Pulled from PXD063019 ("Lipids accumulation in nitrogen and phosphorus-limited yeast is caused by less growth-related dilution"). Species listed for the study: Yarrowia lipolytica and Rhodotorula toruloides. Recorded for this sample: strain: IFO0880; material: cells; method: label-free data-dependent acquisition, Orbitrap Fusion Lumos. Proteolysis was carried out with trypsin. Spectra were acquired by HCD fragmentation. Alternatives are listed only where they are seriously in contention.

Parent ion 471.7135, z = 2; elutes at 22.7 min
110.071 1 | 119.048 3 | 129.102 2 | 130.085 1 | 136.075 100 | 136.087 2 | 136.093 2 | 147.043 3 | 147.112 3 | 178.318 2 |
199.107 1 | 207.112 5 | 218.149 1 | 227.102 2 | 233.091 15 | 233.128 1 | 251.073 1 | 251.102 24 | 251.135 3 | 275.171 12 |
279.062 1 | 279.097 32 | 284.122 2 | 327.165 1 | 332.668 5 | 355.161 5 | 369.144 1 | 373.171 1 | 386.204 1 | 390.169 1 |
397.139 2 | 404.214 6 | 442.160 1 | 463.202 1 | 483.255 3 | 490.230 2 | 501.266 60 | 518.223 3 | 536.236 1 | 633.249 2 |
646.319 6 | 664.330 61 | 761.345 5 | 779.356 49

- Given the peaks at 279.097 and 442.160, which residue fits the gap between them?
  The interval measures 163.063 and matches tyrosine (Y), residue mass 163.063.

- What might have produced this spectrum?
  YDYPEGAK
Reliability: secure
Other candidates: -

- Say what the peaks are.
  y1+ at 147.112, y2+ at 218.149, y3+ at 275.171, y4+ at 404.214, y5+ at 501.266, y5++ at 251.135, y6+ at 664.330, y6++ at 332.668, y7+ at 779.356, b2+ at 279.097, b3+ at 442.160, y1-H2O+ at 129.102, y1-NH3+ at 130.085, y4-H2O+ at 386.204, y5-H2O+ at 483.255, y6-H2O+ at 646.319, y7-H2O+ at 761.345, a2+ at 251.102, precursor-NH3++ at 463.202, int PE-CO at 199.107, int PE at 227.102, int PEG at 284.122, int PEGA at 355.161, imm. Y at 136.075

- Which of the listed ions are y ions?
  y1, y2, y3, y4, y5, y6 and y7.